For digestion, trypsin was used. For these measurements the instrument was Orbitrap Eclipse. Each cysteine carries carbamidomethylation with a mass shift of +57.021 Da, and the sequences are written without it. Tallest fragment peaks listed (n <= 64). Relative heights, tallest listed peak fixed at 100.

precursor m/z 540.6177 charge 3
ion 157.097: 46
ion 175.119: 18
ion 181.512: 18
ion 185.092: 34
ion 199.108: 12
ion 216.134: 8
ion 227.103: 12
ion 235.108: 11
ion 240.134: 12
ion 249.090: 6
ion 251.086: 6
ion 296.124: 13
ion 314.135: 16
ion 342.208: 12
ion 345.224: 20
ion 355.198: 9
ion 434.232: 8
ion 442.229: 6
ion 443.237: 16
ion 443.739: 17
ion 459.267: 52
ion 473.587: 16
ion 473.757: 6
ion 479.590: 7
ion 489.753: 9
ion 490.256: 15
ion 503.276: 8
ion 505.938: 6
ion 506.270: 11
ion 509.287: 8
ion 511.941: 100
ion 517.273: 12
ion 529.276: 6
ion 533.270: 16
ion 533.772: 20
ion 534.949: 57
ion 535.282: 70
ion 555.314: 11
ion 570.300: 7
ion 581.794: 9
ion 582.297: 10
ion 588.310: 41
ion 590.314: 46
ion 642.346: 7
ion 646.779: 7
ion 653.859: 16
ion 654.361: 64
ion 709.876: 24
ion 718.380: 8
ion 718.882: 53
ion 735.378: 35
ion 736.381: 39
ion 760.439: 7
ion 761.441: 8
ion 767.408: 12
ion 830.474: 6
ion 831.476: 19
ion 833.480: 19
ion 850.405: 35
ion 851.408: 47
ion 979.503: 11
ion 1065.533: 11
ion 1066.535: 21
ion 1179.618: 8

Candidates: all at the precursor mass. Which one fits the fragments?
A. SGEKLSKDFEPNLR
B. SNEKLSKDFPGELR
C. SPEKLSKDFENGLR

C, SPEKLSKDFENGLR.

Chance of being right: 0.99
Assigned peaks: {"157.10": "a2", "175.12": "y1", "185.09": "b2", "296.12": "b3-H2O", "314.14": "b3", "345.22": "y3", "355.20": "PEK internal", "434.23": "b8-H2O++", "442.23": "b4", "443.24": "b8++", "443.74": "b8++ isotope", "459.27": "y4", "489.75": "y8++", "533.27": "y9++", "533.77": "y9++ isotope", "555.31": "b5", "570.30": "y5-H2O", "588.31": "y5", "642.35": "b6", "653.86": "y11++", "718.38": "y12++", "735.38": "y6", "850.41": "y7", "1065.53": "y9"}